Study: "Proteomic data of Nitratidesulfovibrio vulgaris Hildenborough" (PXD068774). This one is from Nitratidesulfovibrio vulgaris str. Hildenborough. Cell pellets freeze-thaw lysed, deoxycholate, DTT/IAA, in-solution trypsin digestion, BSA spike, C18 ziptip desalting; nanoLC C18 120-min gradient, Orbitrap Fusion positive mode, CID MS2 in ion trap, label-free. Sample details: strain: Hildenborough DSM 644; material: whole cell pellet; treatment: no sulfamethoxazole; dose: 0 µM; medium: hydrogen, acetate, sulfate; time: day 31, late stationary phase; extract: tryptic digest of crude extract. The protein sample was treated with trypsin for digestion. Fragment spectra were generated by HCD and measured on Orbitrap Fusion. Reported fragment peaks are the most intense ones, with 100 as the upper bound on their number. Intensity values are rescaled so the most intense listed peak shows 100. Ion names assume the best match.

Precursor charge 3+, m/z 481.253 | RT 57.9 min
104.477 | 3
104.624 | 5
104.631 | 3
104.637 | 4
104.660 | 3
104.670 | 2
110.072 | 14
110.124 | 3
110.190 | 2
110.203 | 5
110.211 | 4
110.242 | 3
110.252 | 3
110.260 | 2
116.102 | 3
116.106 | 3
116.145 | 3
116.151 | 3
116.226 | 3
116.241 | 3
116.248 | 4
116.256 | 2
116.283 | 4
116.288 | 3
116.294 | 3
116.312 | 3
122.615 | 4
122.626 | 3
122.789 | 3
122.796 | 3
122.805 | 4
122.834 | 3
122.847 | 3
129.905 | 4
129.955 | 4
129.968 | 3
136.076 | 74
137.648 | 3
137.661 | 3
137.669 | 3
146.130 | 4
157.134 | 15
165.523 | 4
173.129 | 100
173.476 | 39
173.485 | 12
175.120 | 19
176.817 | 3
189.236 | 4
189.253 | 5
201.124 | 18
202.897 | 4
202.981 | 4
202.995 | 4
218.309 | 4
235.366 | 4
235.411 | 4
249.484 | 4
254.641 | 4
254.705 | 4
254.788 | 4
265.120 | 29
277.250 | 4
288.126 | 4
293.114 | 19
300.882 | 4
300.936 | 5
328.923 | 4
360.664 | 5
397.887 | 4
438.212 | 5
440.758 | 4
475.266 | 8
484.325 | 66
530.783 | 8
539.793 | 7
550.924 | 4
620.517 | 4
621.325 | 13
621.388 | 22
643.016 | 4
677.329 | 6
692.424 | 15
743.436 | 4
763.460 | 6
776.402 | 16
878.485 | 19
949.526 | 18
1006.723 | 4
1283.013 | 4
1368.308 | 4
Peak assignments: immonium H = 110.072, immonium Y = 136.076, a2 = 173.129, y1 = 175.120, b2 = 201.124, int(YE-CO) = 265.120, int(YE) = 293.114, y9^2+ = 475.266, y4 = 484.325, y10-H2O^2+ = 530.783, y10^2+ = 539.793, y11^2+ = 621.325, y5 = 621.388, y6 = 692.424, y7 = 763.460, y8 = 878.485, y9 = 949.526
Interpretation: SLYEADAAHPIVR
Certainty: 99%
Modified residues: none | Elemental formula: C64H100N18O20 | Matched intensity: 58% | Bonds covered: 9 of 12 | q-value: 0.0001 | Source protein: Iron-sulfur cluster carrier protein (DVU_2109, Q72A88) | Neutral mass: 1440.737 Da